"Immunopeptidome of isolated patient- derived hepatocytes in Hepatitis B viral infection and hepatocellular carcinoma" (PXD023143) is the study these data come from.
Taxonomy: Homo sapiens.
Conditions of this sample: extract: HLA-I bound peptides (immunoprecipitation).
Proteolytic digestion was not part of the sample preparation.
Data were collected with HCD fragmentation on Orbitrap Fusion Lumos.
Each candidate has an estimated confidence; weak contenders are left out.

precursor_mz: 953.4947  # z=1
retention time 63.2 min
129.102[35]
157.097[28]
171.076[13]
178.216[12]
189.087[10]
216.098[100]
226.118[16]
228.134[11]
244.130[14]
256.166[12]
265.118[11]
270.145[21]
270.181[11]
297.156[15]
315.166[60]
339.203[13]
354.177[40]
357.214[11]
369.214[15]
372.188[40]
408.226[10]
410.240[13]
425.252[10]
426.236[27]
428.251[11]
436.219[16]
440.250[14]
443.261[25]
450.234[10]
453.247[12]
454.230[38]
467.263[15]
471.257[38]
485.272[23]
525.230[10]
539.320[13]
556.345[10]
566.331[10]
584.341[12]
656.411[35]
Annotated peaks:
| m/z | ion |
|---|---|
| 157.097 | b2 |
| 244.130 | b3 |
| 372.188 | b4 |
| 471.257 | b5 |
| 584.341 | b6 |
| 265.118 | y2-H2O |
| 354.177 | b4-H2O |
| 453.247 | b5-H2O |
| 454.230 | b5-NH3 |
| 566.331 | b6-H2O |
| 129.102 | a2 |
| 443.261 | a5 |
| 556.345 | a6 |
| 297.156 | int. VSQ-H2O |
| 315.166 | int. VSQ |
| 428.251 | int. SQVL |
Best hit: GVSQVLSTY - 0.99
Modified residues: none
Elemental formula: C42H68N10O15
Bonds covered: 5 of 8
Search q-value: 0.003
Protein: Dolichyl-diphosphooligosaccharide--protein glycosyltransferase subunit STT3A (STT3A, P46977)
Residues: 421-429
Organism: Homo sapiens
Order not shown by the fragments: G1-V2, S7-Y9